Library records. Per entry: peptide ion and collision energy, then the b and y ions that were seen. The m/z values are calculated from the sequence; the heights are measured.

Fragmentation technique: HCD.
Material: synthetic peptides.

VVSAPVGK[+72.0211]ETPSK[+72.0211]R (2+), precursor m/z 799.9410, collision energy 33
175.119 17 (y1)
199.144 23 (b2)
286.176 16 (b3)
357.213 3 (b4)
375.235 2 (y2)
454.266 9 (b5)
462.267 1 (y3)
523.777 1 (y8++)
559.320 26 (y4)
573.312 1 (y9++)
612.827 5 (b12++)
621.838 47 (y10++)
657.357 8 (y11++)
660.367 18 (y5)
789.410 25 (y6)
989.526 11 (y7)
1046.548 61 (y8)
1137.615 1 (b11)
1145.616 13 (y9)
1224.647 3 (b12)
1242.669 100 (y10)
1313.706 9 (y11)
1400.738 29 (y12)

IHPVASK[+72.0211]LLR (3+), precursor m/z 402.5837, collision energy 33
175.119 100 (y1)
201.147 2 (y3++)
251.150 80 (b2)
288.203 78 (y2)
301.205 3 (y4++)
348.203 6 (b3)
401.287 98 (y3)
403.232 19 (b7++)
447.271 14 (b4)
518.309 15 (b5)
601.403 22 (y4)
605.341 5 (b6)
688.435 23 (y5)
759.472 20 (y6)
805.457 3 (b7)
858.541 10 (y7)

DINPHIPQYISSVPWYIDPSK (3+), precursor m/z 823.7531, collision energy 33
147.113 8 (y1)
229.118 11 (b2)
234.145 5 (y2)
331.198 47 (y3)
343.161 6 (b3)
446.225 20 (y4)
458.238 6 (b8++)
503.256 16 (y8++)
539.769 18 (b9++)
559.309 11 (y5)
577.273 24 (b5)
596.306 2 (y10++)
596.311 2 (b10++)
690.357 52 (b6)
722.372 23 (y6)
787.410 2 (b7)
890.451 1 (y15++)
908.451 11 (y7)
915.468 31 (b8)
1005.504 100 (y8)
1078.532 42 (b9)
1104.572 4 (y9)
1191.604 10 (y10)
1191.616 10 (b10)
1278.636 18 (y11)
1278.648 18 (b11)
1365.680 3 (b12)
1391.721 1 (y12)
1464.748 2 (b13)

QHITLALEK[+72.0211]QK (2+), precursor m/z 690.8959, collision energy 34
147.113 23 (y1)
266.125 43 (b2)
275.171 16 (y2)
379.209 31 (b3)
475.287 53 (y3)
480.257 3 (b4)
593.341 3 (b5)
604.330 25 (y4)
626.867 4 (y10++)
664.378 6 (b6)
717.414 32 (y5)
777.462 3 (b7)
788.451 56 (y6)
901.535 37 (y7)
906.504 8 (b8)
1002.583 100 (y8)
1115.667 72 (y9)

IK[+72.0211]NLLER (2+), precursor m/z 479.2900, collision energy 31
175.119 21 (y1)
304.162 7 (y2)
314.207 23 (b2)
327.713 1 (b5++)
392.234 1 (b6++)
417.246 14 (y3)
422.748 12 (y6++)
428.250 8 (b3)
530.330 15 (y4)
541.334 3 (b4)
644.373 100 (y5)
654.419 1 (b5)
844.489 55 (y6)

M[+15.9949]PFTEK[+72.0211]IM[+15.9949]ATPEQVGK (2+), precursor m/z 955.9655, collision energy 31
147.113 29 (y1)
204.134 54 (y2)
245.095 33 (b2)
303.203 27 (y3)
392.164 35 (b3)
431.261 17 (y4)
488.742 2 (y9++)
493.212 8 (b4)
541.748 1 (b8++)
577.267 3 (b9++)
622.254 12 (b5)
627.791 2 (b10++)
645.342 3 (y11++)
657.357 100 (y6)
758.404 27 (y7)
822.370 12 (b6)
829.441 23 (y8)
833.921 1 (y14++)
882.448 4 (y15++)
935.454 8 (b7)
976.477 36 (y9)
1082.490 5 (b8)
1089.561 27 (y10)
1153.527 1 (b9)
1254.574 5 (b10)
1289.677 7 (y11)
1351.627 1 (b11)
1418.720 9 (y12)
1480.670 1 (b12)
1519.767 9 (y13)

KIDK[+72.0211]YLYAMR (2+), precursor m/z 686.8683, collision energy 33
175.119 17 (y1)
242.186 5 (b2)
306.159 3 (y2)
357.213 9 (b3)
377.197 11 (y3)
540.260 15 (y4)
557.329 3 (b4)
566.279 2 (y8++)
622.821 2 (y9++)
653.344 24 (y5)
720.393 4 (b5)
816.407 36 (y6)
833.477 3 (b6)
996.540 2 (b7)
1016.523 42 (y7)
1067.577 2 (b8)
1131.550 100 (y8)
1198.618 13 (b9)
1244.634 51 (y9)

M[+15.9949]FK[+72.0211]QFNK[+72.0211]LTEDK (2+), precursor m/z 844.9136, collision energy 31
147.113 100 (y1)
262.140 22 (y2)
295.111 14 (b2)
391.182 39 (y3)
492.230 44 (y4)
495.227 81 (b3)
533.774 6 (y8++)
605.314 21 (y5)
623.286 18 (b4)
770.354 13 (b5)
805.430 3 (y6)
919.473 41 (y7)
1066.542 46 (y8)
1084.513 11 (b7)
1194.600 22 (y9)
1394.716 20 (y10)
1427.688 2 (b10)

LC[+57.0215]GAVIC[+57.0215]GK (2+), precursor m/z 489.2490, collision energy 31
147.113 100 (y1)
204.134 14 (y2)
274.122 25 (b2)
331.143 7 (b3)
364.165 37 (y3)
402.181 5 (b4)
432.707 25 (y8++)
477.249 28 (y4)
501.249 5 (b5)
576.317 26 (y5)
614.333 1 (b6)
647.354 11 (y6)
704.376 67 (y7)
774.364 3 (b7)
864.407 27 (y8)

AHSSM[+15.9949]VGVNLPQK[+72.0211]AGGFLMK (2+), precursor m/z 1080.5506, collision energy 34
147.113 45 (y1)
209.103 100 (b2)
278.153 19 (y2)
296.135 37 (b3)
391.237 51 (y3)
923.502 17 (y8)
1148.613 26 (y10)